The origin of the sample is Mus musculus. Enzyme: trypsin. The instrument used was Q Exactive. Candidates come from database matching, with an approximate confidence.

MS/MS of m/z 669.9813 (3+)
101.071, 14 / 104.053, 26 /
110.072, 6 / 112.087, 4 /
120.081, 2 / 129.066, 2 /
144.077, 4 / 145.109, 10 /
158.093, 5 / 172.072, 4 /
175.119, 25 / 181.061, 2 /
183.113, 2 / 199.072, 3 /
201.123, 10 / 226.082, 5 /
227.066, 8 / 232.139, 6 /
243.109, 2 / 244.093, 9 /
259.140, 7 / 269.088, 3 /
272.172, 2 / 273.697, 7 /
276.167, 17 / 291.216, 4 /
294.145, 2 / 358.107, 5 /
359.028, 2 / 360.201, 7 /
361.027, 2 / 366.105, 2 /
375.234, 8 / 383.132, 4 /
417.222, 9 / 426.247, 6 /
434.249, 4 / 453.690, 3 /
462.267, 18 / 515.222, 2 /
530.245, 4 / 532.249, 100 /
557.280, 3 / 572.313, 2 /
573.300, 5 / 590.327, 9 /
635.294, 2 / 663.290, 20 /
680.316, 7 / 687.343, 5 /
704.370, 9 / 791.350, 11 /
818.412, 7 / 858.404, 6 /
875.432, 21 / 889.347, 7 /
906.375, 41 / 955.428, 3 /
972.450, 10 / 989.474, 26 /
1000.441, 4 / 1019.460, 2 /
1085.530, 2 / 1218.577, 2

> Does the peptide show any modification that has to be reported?
Yes, the peptide bears an iTRAQ 4-plex tag on the N-terminus.

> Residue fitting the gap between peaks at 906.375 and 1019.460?
Between the peaks lies a gap of 113.085, matching leucine or isoleucine (L/I), for which the residue mass is 113.084.

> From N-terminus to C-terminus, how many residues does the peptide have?
17 residues.

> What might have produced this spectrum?
(itraq4)-SQGDMQDLNGNNQSVTR
Chance of being right: 99%

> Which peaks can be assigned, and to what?
immonium Q 101.071; immonium M 104.053; immonium R-NH3 112.087; int NG-CO 144.077; whole tag 145.109; y1-NH3 158.093; int NG 172.072; y1 175.119; int VT-H2O 183.113; int VT 201.123; b1 232.139; int NQ 243.109; int QD 244.093; y2-NH3 259.140; y2 276.167; b2 360.201; y3 375.234; b3 417.222; y4 462.267; b4-NH3 515.222; b4 532.249; y5-H2O 572.313; y5-NH3 573.300; y5 590.327; a5 635.294; b5 663.290; y6-NH3 687.343; y6 704.370; b6 791.350; y7 818.412; y8-NH3 858.404; y8 875.432; b7-NH3 889.347; b7 906.375; y9-NH3 972.450; y9 989.474; b8 1019.460; y10-NH3 1085.530

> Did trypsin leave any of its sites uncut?
Count: 0.